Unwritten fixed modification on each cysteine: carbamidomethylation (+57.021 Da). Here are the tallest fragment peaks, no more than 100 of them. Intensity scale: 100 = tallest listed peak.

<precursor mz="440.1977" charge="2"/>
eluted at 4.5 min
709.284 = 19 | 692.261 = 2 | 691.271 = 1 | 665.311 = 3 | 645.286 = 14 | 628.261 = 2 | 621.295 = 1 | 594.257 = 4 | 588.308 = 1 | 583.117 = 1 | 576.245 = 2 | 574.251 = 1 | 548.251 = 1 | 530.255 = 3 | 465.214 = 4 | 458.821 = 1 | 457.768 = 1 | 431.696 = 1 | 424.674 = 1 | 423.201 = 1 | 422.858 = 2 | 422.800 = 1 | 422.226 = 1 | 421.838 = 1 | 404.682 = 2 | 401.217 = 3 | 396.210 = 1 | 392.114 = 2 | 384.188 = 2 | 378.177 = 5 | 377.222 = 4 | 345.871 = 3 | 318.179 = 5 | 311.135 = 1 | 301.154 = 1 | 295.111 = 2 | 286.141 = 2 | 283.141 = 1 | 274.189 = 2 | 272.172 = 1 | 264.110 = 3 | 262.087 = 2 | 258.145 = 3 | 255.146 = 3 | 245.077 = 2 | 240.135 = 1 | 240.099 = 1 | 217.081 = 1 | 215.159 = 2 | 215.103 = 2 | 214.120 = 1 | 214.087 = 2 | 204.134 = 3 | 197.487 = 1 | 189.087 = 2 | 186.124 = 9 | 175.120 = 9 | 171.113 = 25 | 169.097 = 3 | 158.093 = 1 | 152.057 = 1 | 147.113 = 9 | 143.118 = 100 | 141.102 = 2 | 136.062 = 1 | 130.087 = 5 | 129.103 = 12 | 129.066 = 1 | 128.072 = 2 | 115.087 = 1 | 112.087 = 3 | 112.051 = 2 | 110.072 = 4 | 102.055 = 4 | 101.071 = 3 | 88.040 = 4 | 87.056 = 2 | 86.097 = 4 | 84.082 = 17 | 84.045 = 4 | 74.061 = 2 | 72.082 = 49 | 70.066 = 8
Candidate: AVDEM(ox)NGK
Estimated probability: 0.99
PTMs: oxidation on M5
Elemental formula: C34H58N10O15S
Share of listed intensity explained: 75%
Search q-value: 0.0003
Neutral mass: 878.381 Da
Residues whose order the peaks leave open: none
Interpreted peaks:
imm(V): 72.08
imm(E-H2O): 84.05
imm(K-NH3): 84.08
imm(N): 87.06
imm(D): 88.04
imm(E): 102.06
y1-H2O: 129.10
y1-NH3: 130.09
a2: 143.12
y1: 147.11
b2: 171.11
y2-H2O: 186.12
y2: 204.13
internal-VD: 215.10
internal-DE-CO: 217.08
internal-DE: 245.08
a3: 258.15
internal-M(ox)N: 262.09
b3: 286.14
y3-NH3: 301.15
y3: 318.18
internal-DEM(ox): 392.11
y4-CH4SO: 401.22
y7^2: 404.68
y4: 465.21
y5-CH4SO: 530.26
y5-H2O: 576.25
y5: 594.26
y6-CH4SO: 645.29
y6-H2O: 691.27
y6-NH3: 692.26
y6: 709.28

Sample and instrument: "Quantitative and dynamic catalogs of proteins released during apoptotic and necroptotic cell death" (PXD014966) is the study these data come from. This one is from Homo sapiens. Experimental condition: time: 1 h; method: label-free. Protein digestion was performed with trypsin. The fragments were produced by HCD.